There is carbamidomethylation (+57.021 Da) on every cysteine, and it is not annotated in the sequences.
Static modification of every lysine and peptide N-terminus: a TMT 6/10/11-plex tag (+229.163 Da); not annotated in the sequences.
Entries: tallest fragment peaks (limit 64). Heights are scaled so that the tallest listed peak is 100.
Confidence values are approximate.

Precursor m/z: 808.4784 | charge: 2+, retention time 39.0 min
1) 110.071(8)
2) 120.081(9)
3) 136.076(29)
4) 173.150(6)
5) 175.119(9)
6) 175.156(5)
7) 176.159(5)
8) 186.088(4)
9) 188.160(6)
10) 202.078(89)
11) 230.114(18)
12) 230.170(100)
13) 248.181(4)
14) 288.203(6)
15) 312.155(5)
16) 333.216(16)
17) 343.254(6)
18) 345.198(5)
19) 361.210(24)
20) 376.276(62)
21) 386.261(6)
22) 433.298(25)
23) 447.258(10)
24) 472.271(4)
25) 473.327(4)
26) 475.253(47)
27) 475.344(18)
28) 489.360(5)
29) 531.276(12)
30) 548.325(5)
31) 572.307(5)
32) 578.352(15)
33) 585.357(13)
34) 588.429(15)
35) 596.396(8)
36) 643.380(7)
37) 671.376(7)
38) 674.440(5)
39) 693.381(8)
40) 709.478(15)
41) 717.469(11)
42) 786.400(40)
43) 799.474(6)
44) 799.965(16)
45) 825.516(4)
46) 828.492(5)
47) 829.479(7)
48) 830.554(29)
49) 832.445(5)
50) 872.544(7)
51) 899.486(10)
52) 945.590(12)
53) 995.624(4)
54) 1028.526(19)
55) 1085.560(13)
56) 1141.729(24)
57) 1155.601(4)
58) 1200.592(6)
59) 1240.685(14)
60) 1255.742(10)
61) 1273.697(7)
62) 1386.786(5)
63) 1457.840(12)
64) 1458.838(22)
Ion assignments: y1 +K 376.276; y2 +V 475.344; y3 +L 588.429; y4 +E 717.469; y5 +L 830.554; y6 +D 945.590; y9 +NPV 1255.742; b1 +M 361.210; b2 +N 475.253; b3 +P 572.307; b4 +V 671.376; b5 +D 786.400; b6 +L 899.486; b7 +E 1028.526; b9 +LV 1240.685; a1 333.216; a2 447.258; a4 643.380; precursor-H2O^2 799.474; precursor-NH3^2 799.965; internal PVD 312.155; cleaved tag 230.170
Best match: MNPVDLELVK
Confidence: 99%
PTMs: only the fixed ones
Chemical formula: C67[13C]8H128N14[15N]2O20S
Precursor error: +0.1 ppm
Intensity explained: 51%
Bond coverage: 9 of 9
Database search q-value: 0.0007
Order not fixed by the main ion series: none

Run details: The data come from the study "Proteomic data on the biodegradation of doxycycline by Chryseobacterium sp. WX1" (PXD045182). Sample origin: Chryseobacterium sp. P567. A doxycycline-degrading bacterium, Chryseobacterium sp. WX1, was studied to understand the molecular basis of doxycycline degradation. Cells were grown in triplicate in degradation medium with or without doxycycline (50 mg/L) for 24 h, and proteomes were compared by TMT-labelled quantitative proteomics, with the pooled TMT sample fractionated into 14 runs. Recorded for this sample: strain: WX1; material: cells; time: 24 h; medium: doxycycline degradation medium. Proteins were proteolysed with trypsin. Instrument used: Orbitrap Exploris 480. Fragmentation used: HCD.